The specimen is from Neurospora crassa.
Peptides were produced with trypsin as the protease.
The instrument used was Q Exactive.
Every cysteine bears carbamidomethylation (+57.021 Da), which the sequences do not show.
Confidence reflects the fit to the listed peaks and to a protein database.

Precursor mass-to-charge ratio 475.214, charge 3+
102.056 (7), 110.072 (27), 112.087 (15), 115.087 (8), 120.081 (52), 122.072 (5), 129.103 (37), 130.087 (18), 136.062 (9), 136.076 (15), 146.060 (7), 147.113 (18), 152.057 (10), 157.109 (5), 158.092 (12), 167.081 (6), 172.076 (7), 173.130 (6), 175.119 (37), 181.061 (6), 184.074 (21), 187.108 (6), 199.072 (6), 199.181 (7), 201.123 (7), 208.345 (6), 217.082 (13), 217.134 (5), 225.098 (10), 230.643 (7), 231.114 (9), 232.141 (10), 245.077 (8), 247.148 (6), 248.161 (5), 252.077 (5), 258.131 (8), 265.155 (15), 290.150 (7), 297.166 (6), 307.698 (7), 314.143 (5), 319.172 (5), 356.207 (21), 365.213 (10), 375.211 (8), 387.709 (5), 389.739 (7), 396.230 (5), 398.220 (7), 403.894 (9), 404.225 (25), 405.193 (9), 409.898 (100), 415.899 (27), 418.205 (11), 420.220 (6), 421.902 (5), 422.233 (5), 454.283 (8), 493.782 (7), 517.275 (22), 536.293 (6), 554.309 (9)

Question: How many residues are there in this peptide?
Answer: It contains 11 residues.

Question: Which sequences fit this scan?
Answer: RFRS(ph)LS(ph)PTSGR
Confidence: 99%

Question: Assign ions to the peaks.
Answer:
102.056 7 ?
110.072 27 ?
112.087 15 imm R-17
115.087 8 ?
120.081 52 imm F
122.072 5 ?
129.103 37 ?
130.087 18 ?
136.062 9 ?
136.076 15 ?
146.060 7 ?
147.113 18 ?
152.057 10 ?
157.109 5 y1-18
158.092 12 y1-17
167.081 6 ?
172.076 7 ?
173.130 6 ?
175.119 37 y1
181.061 6 ?
184.074 21 ?
187.108 6 ?
199.072 6 ?
199.181 7 ?
201.123 7 ?
208.345 6 ?
217.082 13 ?
217.134 5 ?
225.098 10 ?
230.643 7 b3^2+
231.114 9 ?
232.141 10 y2
245.077 8 ?
247.148 6 ?
248.161 5 ?
252.077 5 ?
258.131 8 ?
265.155 15 b4-98^2+
290.150 7 ?
297.166 6 ?
307.698 7 ?
314.143 5 b4^2+
319.172 5 y3
356.207 21 ?
365.213 10 ?
375.211 8 ?
387.709 5 ?
389.739 7 ?
396.230 5 ?
398.220 7 ?
403.894 9 ?
404.225 25 ?
405.193 9 b6-98^2+
409.898 100 ?
415.899 27 ?
418.205 11 ?
420.220 6 y4
421.902 5 ?
422.233 5 ?
454.283 8 ?
493.782 7 ?
517.275 22 y5
536.293 6 ?
554.309 9 ?

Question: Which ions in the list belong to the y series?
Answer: y1, y2, y3, y4 and y5.

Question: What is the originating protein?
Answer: RSC complex subunit Sfh1 (NCU07893, Q7S883), residues 495 to 505.

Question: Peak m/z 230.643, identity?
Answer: The m/z 230.643 peak is b3^2+, meaning the first 3 residues (RFR), charge 2+.

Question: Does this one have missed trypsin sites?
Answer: Yes; the enzyme missed 2, after R1 and R3.